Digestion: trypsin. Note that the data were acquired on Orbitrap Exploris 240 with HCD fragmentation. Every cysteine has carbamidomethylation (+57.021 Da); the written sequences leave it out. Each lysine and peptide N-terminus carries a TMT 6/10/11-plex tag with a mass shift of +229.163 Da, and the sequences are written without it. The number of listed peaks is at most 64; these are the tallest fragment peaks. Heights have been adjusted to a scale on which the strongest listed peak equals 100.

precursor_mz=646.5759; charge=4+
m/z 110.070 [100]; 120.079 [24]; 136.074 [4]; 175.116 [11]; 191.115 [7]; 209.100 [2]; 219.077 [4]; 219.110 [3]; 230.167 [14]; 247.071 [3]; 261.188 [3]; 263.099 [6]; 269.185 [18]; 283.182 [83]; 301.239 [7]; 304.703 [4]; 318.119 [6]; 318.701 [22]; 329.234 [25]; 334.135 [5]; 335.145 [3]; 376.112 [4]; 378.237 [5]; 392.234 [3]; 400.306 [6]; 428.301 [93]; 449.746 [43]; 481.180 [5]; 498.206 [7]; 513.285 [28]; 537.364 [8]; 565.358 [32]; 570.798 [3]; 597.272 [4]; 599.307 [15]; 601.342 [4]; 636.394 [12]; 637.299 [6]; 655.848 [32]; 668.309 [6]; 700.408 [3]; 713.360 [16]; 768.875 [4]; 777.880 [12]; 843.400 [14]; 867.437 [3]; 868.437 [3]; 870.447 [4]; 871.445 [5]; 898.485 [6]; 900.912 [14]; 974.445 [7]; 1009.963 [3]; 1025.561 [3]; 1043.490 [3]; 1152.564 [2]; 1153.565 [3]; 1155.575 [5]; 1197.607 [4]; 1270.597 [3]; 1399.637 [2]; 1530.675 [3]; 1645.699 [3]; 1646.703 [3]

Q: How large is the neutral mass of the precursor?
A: Multiplying (m/z − 1.00728) by 4 gives a neutral mass of 2582.274 Da.

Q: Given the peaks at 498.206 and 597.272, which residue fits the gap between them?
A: Taking the difference yields 99.066, in agreement with valine (V), residue mass 99.068.

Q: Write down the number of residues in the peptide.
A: The peptide is 18 residues long.

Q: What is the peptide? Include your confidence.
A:
* VVHAFDMEDLGDKAVYCR (prob. 99%)

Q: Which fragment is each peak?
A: immonium H = 110.070, immonium F = 120.079, immonium Y = 136.074, y1 = 175.116, AF-CO internal = 191.115, HA internal = 209.100, DM-CO internal = 219.077, AF internal = 219.110, intact tag = 230.167, DM internal = 247.071, FD internal = 263.099, b3++ = 283.182, a1 = 301.239, y2-NH3 = 318.119, b4++ = 318.701, b1 = 329.234, AFD internal = 334.135, y2 = 335.145, DME internal = 376.112, b5++ = 392.234, a2 = 400.306, b2 = 428.301, b6++ = 449.746, y3-NH3 = 481.180, y3 = 498.206, y6++ = 513.285, a3 = 537.364, b3 = 565.358, y7++ = 570.798, y4 = 597.272, y8++ = 599.307, GDKA internal = 601.342, b4 = 636.394, b9++ = 637.299, y9++ = 655.848, y5 = 668.309, y10++ = 713.360, y11-H2O++ = 768.875, y11++ = 777.880, y12++ = 843.400, b6 = 898.485, y13++ = 900.912, y14++ = 974.445, y15++ = 1009.963, y6 = 1025.561, y8 = 1197.607

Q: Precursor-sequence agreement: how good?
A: By calculation the m/z is 646.5830, which means an error of -10.9 ppm.

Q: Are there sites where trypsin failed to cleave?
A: Uncut after K13; total 1.